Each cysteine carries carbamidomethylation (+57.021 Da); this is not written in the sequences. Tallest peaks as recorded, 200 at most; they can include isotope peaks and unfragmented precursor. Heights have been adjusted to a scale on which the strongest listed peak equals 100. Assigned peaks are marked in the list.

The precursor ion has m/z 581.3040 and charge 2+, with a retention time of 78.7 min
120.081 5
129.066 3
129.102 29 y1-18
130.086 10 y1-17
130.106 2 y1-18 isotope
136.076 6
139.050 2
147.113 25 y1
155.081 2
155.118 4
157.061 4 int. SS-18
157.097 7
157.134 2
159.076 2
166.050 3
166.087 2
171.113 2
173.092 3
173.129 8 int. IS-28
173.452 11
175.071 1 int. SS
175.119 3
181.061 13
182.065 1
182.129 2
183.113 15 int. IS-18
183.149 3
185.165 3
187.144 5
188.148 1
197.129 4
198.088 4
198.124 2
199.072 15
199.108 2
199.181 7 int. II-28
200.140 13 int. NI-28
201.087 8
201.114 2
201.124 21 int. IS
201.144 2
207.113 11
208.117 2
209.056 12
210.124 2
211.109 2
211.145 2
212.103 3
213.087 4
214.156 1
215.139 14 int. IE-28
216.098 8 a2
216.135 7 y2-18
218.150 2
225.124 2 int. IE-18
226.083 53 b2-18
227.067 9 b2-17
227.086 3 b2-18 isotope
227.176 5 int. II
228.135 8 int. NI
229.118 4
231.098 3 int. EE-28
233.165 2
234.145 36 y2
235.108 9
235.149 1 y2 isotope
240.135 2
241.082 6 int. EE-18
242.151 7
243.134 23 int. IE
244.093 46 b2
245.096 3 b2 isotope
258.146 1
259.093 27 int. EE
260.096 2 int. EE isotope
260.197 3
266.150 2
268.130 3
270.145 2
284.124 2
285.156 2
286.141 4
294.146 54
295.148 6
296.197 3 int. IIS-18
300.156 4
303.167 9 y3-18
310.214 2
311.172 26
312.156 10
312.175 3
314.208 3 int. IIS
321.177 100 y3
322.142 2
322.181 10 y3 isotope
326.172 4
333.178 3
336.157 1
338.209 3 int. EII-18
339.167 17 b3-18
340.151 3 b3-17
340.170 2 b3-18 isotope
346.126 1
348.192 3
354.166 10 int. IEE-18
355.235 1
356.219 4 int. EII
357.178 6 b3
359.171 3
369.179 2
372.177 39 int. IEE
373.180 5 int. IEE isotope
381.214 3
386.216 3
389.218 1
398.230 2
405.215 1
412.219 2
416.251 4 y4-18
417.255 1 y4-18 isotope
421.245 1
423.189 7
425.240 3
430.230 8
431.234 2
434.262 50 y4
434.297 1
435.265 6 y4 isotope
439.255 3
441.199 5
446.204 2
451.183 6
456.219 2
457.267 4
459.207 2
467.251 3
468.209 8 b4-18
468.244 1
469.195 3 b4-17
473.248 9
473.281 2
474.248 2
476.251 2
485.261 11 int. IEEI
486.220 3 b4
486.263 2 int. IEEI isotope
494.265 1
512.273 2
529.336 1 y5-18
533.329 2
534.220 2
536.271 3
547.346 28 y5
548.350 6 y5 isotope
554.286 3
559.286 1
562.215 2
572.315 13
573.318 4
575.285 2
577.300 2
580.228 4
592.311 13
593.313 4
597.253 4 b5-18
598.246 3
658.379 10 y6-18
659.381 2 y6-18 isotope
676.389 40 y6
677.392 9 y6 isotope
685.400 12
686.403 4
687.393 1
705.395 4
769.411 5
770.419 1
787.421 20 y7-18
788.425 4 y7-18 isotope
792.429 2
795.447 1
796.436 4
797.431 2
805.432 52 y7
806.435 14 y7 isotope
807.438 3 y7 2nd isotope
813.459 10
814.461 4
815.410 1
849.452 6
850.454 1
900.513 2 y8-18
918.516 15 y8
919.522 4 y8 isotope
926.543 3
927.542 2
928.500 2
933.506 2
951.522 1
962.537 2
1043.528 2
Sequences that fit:
* ENIEEIISSK (prob. 99%)
PTMs: none | Chemical formula: C49H84N12O20 | Theoretical neutral mass: 1160.5925 Da | Backbone bonds with an ion: 8 of 9 | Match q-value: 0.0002 | Source protein: Polysaccharide deacetylase (HMPREF0397_1955, D5RFH0) | Residues: 165-174 | Observed mass: 1160.593 Da | Order taken from the database: E1-N2

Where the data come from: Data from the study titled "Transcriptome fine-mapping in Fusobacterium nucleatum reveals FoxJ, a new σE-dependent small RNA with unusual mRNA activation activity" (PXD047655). Sample source (organism): Fusobacterium nucleatum subsp. nucleatum ATCC 23726. Sample conditions: strain: ATCC 23726; material: cells; genome: NZ_CP028109.1. Proteolysis: trypsin. The peptide ions were fragmented by HCD; the mass spectrometer was Orbitrap Fusion.